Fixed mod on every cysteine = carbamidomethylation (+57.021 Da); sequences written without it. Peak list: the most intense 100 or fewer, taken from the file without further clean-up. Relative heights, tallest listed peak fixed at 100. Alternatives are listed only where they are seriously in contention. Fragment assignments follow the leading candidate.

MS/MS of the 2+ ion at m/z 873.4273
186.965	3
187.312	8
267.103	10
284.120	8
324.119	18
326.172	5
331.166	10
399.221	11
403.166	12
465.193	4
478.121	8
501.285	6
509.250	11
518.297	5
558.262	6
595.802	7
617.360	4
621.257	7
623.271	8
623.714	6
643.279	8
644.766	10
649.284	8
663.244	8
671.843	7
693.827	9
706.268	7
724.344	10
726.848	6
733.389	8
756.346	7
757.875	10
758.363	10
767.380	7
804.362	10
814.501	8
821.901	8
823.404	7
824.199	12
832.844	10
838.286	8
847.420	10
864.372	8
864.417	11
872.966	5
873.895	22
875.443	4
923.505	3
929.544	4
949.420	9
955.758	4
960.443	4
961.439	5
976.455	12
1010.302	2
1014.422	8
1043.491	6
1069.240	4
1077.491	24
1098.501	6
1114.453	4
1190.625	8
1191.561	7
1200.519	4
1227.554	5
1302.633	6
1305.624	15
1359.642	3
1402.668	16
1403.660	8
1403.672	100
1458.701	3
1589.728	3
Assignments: 518.297 y4 | 617.360 y5 +V | 847.420 y7 +DD | 976.455 y8 +E | 1077.491 y9 +T | 595.802 y10++ +L | 1305.624 y11 +D | 1402.668 y12 +P | 326.172 b3-H2O | 864.417 precursor-H2O++ | 1403.660 y12 isotope
Ranked matches: {"TLEPDLTEDDVENKK": "99%"}
Modified residues: none
Precursor error: +1.9 ppm
Share of listed intensity explained: 17%
Bonds covered: 8 of 14
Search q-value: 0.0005
Protein match: Transcriptional repressor p66 alpha (Gatad2a, Q8CHY6)
Protein's organism: Mus musculus
Neutral mass: 1744.840 Da

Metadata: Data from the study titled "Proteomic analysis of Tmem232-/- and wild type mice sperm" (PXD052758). The sample was obtained from Mus musculus. The sample: material: sperm from caudal epididymis; time: 8 weeks old; multiplexed genotypes: Tmem232 knockout and wild type. Proteolysis was carried out with trypsin. The instrument used was timsTOF Pro. Processing: isotope clusters collapsed and converted to charge 1; other peaks left as measured.